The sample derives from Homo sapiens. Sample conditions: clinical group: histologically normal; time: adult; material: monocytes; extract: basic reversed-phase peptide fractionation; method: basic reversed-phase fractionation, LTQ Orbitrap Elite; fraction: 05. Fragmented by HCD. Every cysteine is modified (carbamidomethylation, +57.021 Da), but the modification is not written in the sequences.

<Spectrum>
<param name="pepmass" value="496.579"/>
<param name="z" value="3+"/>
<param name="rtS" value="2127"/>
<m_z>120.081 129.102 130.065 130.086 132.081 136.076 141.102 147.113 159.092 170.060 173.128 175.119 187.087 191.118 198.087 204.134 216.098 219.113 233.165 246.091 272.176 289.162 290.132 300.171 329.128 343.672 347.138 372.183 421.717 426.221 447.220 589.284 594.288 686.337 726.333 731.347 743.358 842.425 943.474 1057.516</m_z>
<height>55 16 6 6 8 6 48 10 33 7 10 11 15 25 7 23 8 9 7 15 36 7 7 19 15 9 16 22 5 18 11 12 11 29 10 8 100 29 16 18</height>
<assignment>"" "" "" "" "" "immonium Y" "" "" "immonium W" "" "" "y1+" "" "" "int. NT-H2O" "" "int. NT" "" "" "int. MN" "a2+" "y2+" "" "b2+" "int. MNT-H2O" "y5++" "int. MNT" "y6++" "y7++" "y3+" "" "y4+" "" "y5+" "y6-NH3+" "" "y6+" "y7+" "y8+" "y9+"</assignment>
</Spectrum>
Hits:
  LWMNTVGPYHNR: 98%
Chemical formula: C67H98N20O17S | Intensity explained: 61%